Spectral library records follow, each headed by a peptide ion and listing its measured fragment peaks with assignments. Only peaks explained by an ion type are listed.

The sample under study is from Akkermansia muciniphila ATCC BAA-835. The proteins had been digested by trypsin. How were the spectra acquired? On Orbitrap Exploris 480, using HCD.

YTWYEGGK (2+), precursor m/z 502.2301
	m/z 102.055 (I 13.4) (Imm-E)
	m/z 129.102 (I 70.4) (y1-18)
	m/z 130.086 (I 10.1) (y1-17)
	m/z 136.075 (I 100.0) (Imm-Y)
	m/z 147.113 (I 19.7) (y1)
	m/z 159.091 (I 23.7) (Imm-W)
	m/z 237.123 (I 42.3) (a2)
	m/z 261.157 (I 39.3) (y3)
	m/z 265.117 (I 15.1) (b2)
	m/z 361.661 (I 11.2) (y6-17^2)
	m/z 372.188 (I 10.4) (y4-18)
	m/z 390.199 (I 26.2) (y4)
	m/z 553.260 (I 47.7) (y5)
	m/z 739.340 (I 73.5) (y6)
	m/z 840.389 (I 43.9) (y7)
Estimated confidence: 0.99

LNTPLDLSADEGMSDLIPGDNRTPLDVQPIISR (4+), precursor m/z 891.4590
	m/z 101.071 (I 2.0) (Imm-Q)
	m/z 104.053 (I 4.7) (Imm-M)
	m/z 175.119 (I 3.0) (y1)
	m/z 228.135 (I 4.2) (b2)
	m/z 329.182 (I 3.6) (b3)
	m/z 585.375 (I 9.4) (y5)
	m/z 593.324 (I 5.8) (y16^3)
	m/z 654.347 (I 2.5) (b6)
	m/z 749.417 (I 4.4) (b7-18)
	m/z 750.410 (I 3.9) (b7-17)
	m/z 754.933 (I 10.4) (y13^2)
	m/z 767.433 (I 4.8) (b7)
	m/z 812.500 (I 7.0) (y7)
	m/z 837.439 (I 2.0) (b8-17)
	m/z 840.955 (I 2.2) (y15^2)
	m/z 841.457 (I 3.1) (y15^2 13C)
	m/z 854.466 (I 2.9) (b8)
	m/z 880.479 (I 3.2) (y16-18^2)
	m/z 880.972 (I 4.2) (y16-17^2)
	m/z 889.484 (I 100.0) (y16^2)
	m/z 946.023 (I 8.5) (y17^2)
	m/z 1002.556 (I 3.7) (y18^2)
	m/z 1060.082 (I 2.4) (y19^2)
	m/z 1103.600 (I 4.5) (y20^2)
	m/z 1169.578 (I 1.9) (b11)
	m/z 1226.580 (I 3.6) (b12)
	m/z 1559.700 (I 4.4) (b15)
Estimated confidence: 0.99

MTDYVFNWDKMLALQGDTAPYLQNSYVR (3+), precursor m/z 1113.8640
	m/z 101.071 (I 4.1) (Imm-Q)
	m/z 104.053 (I 6.8) (Imm-M)
	m/z 120.081 (I 4.0) (Imm-F)
	m/z 136.076 (I 6.0) (Imm-Y)
	m/z 175.119 (I 8.7) (y1)
	m/z 233.095 (I 3.4) (b2)
	m/z 233.128 (I 5.1) (internal PY-28)
	m/z 242.151 (I 4.4) (internal LQ)
	m/z 261.123 (I 5.9) (internal PY)
	m/z 274.186 (I 3.0) (y2)
	m/z 301.113 (I 4.3) (internal QGD)
	m/z 348.122 (I 13.1) (b3)
	m/z 380.146 (I 4.3) (internal TDY)
	m/z 414.199 (I 3.3) (internal LQGD)
	m/z 479.215 (I 6.9) (internal TDYV)
	m/z 483.190 (I 9.6) (a4)
	m/z 511.184 (I 9.1) (b4)
	m/z 524.282 (I 4.0) (y4)
	m/z 570.296 (I 24.3) (y9^2)
	m/z 582.257 (I 4.2) (a5)
	m/z 605.813 (I 3.3) (y10^2)
	m/z 606.315 (I 3.5) (y10^2 13C)
	m/z 610.251 (I 8.0) (b5)
	m/z 638.327 (I 10.3) (y5)
	m/z 757.326 (I 3.5) (b6)
	m/z 766.385 (I 15.5) (y6)
	m/z 797.888 (I 3.2) (y14-17^2)
	m/z 879.470 (I 13.3) (y7)
	m/z 1042.533 (I 8.7) (y8)
	m/z 1122.566 (I 4.2) (y9-17)
	m/z 1139.585 (I 100.0) (y9)
	m/z 1210.624 (I 18.1) (y10)
	m/z 1311.667 (I 11.6) (y11)
	m/z 1426.691 (I 5.0) (y12)
	m/z 1427.687 (I 6.7) (y12 13C)
	m/z 1483.722 (I 16.9) (y13)
	m/z 1484.724 (I 18.2) (y13 13C)
	m/z 1544.686 (I 4.1) (b12)
	m/z 1611.782 (I 4.8) (y14)
Estimated confidence: 0.99

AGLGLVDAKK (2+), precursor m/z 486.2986
	m/z 101.072 (I 2.7) (a2)
	m/z 129.066 (I 4.9) (b2)
	m/z 129.102 (I 14.6) (y1-18)
	m/z 130.086 (I 3.3) (y1-17)
	m/z 143.118 (I 10.1) (internal GL-28)
	m/z 147.112 (I 6.7) (y1)
	m/z 171.113 (I 6.5) (internal GL)
	m/z 200.139 (I 4.3) (internal AK)
	m/z 214.155 (I 1.0) (a3)
	m/z 228.133 (I 3.8) (internal GLG)
	m/z 242.150 (I 6.6) (b3)
	m/z 271.175 (I 3.1) (a4)
	m/z 275.207 (I 6.6) (y2)
	m/z 284.197 (I 1.7) (internal LGL)
	m/z 299.171 (I 10.7) (b4)
	m/z 337.218 (I 2.7) (y6^2)
	m/z 341.220 (I 2.4) (internal GLGL)
	m/z 346.245 (I 11.1) (y3)
	m/z 365.726 (I 8.5) (y7^2)
	m/z 384.261 (I 9.4) (a5)
	m/z 399.224 (I 1.1) (internal LVDA)
	m/z 412.252 (I 3.3) (b5)
	m/z 414.236 (I 1.2) (internal VDAK)
	m/z 422.268 (I 21.0) (y8^2)
	m/z 443.260 (I 1.3) (y4-18)
	m/z 450.778 (I 15.2) (y9^2)
	m/z 461.272 (I 16.5) (y4)
	m/z 477.293 (I 5.6) (parent-18^2)
	m/z 542.330 (I 1.5) (y5-18)
	m/z 560.339 (I 35.5) (y5)
	m/z 608.339 (I 1.2) (b7-18)
	m/z 626.349 (I 1.5) (b7)
	m/z 673.424 (I 19.4) (y6)
	m/z 712.430 (I 2.7) (y7-18)
	m/z 730.445 (I 100.0) (y7)
	m/z 843.524 (I 11.6) (y8)
	m/z 900.552 (I 8.8) (y9)
Estimated confidence: 0.99

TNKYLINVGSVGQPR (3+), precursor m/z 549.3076
	m/z 136.075 (I 8.0) (Imm-Y)
	m/z 175.119 (I 22.5) (y1)
	m/z 216.098 (I 9.2) (b2)
	m/z 255.146 (I 10.8) (y2-17)
	m/z 272.173 (I 8.3) (y2)
	m/z 457.251 (I 54.9) (y4)
	m/z 556.321 (I 17.7) (y5)
	m/z 620.338 (I 15.5) (b5)
	m/z 643.351 (I 32.7) (y6)
	m/z 682.365 (I 9.6) (y7-18)
	m/z 700.373 (I 100.0) (y7)
	m/z 733.423 (I 10.5) (b6)
	m/z 799.439 (I 14.4) (y8)
	m/z 830.437 (I 6.8) (b7-17)
	m/z 847.467 (I 13.9) (b7)
	m/z 913.487 (I 9.4) (y9)
	m/z 929.505 (I 10.3) (b8-17)
Estimated confidence: 0.99